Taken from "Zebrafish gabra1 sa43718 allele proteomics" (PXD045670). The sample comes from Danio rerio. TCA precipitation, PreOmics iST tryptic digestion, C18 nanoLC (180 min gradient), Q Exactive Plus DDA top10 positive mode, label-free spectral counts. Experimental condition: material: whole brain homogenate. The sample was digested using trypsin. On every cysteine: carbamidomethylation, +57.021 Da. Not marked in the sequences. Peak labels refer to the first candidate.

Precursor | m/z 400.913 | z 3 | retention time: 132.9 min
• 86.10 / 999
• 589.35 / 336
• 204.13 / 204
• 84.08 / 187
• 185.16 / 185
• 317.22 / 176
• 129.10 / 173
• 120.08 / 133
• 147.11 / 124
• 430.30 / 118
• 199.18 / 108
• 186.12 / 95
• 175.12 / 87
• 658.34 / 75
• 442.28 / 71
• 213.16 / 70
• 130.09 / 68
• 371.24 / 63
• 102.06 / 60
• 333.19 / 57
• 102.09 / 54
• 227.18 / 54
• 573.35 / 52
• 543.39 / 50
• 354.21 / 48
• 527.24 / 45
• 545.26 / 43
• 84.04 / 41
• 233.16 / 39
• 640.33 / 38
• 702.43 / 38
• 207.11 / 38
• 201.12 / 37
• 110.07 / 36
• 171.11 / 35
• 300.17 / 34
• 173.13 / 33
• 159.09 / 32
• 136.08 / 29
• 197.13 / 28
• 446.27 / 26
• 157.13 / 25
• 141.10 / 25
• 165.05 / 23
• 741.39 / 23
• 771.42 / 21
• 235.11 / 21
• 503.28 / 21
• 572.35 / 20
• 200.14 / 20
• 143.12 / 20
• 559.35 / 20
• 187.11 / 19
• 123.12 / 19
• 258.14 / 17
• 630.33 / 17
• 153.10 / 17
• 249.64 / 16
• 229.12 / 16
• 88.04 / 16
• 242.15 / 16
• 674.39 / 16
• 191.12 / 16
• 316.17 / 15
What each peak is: 86.10 [imm(L/I)], 204.13 [y2], 84.08 [imm(K-NH3)], 317.22 [y3], 129.10 [y1-H2O], 147.11 [y1], 430.30 [y4], 199.18 [LI-CO internal], 186.12 [y2-H2O], 658.34 [b6], 130.09 [y1-NH3], 102.06 [imm(E)], 227.18 [LI internal], 543.39 [y5], 527.24 [b5-H2O], 545.26 [b5], 84.04 [imm(E-H2O)], 640.33 [b6-H2O], 201.12 [SL internal], 171.11 [LG internal], 173.13 [SL-CO internal], 771.42 [b7], 143.12 [LG-CO internal], 187.11 [y2-NH3], 258.14 [b2]
Possible peptides: {"KEEASLIILGK": "99%"}
PTMs: none
Monoisotopic mass: 1199.7125 Da
Source protein: Electron transfer flavoprotein subunit beta (etfb, Q7ZV76)
Position in protein: 113-123
Species: Danio rerio
Order taken from the database: K1-E2, E3-S5